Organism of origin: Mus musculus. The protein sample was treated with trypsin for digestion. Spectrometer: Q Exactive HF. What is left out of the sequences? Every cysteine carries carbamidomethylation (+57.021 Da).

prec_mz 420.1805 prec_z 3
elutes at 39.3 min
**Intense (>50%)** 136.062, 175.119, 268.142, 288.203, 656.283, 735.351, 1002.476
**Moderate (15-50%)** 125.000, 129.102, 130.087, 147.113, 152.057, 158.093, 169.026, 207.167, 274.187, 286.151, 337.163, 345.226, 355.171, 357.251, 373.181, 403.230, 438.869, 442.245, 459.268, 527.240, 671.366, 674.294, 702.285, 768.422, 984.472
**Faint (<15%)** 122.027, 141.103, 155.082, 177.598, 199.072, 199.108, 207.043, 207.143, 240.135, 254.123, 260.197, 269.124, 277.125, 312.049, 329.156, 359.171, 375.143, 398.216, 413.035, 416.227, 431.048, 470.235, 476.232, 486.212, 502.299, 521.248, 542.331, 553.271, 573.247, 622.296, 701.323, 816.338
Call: ERSMS(+79.97)ENAVR
Est. probability: 75%
Lower-ranked matches: ERS(+79.97)MSENAVR (25%)
The fragments leave the site open.
Source protein: Mitochondrial fission factor (Mff, Q6PCP5)
Organism: Mus musculus
Measured neutral mass: 1257.520 Da
Identified fragments (first sequence): 175.119 -> y1 | 268.142 -> b2-H2O | 345.226 -> y3 | 459.268 -> y4 | 286.151 -> b2 | 442.245 -> y4-NH3 | 274.187 -> y2 | 355.171 -> b3-H2O | 158.093 -> y1-NH3 | 702.285 -> b6-H3PO4 | 373.181 -> b3 | 269.124 -> b2-NH3 | 816.338 -> b7-H3PO4 | 573.247 -> b5-H3PO4 | 486.212 -> b4-H2O